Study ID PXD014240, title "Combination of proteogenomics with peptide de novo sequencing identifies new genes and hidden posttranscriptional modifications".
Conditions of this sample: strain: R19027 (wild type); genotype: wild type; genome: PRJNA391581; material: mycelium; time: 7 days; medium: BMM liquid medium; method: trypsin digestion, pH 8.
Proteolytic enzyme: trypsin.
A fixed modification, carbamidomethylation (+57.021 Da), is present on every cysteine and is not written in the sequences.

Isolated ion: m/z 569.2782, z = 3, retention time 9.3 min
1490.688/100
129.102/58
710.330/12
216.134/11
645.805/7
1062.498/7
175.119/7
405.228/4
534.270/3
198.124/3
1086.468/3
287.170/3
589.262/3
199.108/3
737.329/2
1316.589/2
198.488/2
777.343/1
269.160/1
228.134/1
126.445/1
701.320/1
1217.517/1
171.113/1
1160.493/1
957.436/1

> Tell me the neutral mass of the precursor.
Neutral mass: 1704.813 Da; formula: (m/z − 1.00728) × 3.

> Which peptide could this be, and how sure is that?
SKAEIDRENEEMVR
Match confidence: 99%

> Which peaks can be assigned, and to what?
y1 = 175.119, b2-H2O = 198.124, b2-NH3 = 199.108, b2 = 216.134, b3-H2O = 269.160, b3 = 287.170, y3 = 405.228, y4 = 534.270, y9 2+ = 589.262, y10 2+ = 645.805, y11-H2O 2+ = 701.320, y11 2+ = 710.330, y12-NH3 2+ = 737.329, y8 = 1062.498, y9-NH3 = 1160.493, y12 = 1490.688

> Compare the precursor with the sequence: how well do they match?
Calculated m/z: 569.2773; error: +1.6 ppm.

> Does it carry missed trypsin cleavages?
2, C-terminal to K2 and R7.